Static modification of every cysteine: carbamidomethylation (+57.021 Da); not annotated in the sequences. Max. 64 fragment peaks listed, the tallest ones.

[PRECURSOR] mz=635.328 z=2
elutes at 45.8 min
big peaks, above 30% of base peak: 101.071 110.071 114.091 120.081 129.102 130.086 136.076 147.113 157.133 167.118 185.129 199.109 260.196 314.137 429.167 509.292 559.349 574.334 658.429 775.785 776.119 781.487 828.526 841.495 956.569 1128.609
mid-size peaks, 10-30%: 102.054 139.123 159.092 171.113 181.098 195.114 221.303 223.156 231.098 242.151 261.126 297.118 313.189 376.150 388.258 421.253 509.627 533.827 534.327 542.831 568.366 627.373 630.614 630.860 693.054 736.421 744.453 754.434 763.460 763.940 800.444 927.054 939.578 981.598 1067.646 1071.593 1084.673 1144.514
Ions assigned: y1+ = 147.113, y2+ = 260.196, y3+ = 388.258, y4+ = 574.334, y6+ = 744.453, y7+ = 841.495, y7++ = 421.253, b2+ = 199.109, b3+ = 314.137, b4+ = 429.167, y1-H2O+ = 129.102, y1-NH3+ = 130.086, b2-H2O+ = 181.098, a1+ = 114.091, a2+ = 171.113, immonium Q = 101.071, immonium W = 159.092
Best match: (ac)-VGDDPAVWQLK 0.99
Modifications: acetylation on the N-terminus; Monoisotopic mass: 1268.6401 Da; Share of listed intensity explained: 37%; Species: Homo sapiens

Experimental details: In terms of species, the sample is from Homo sapiens. enzyme=trypsin. The experiment used HCD for fragmentation.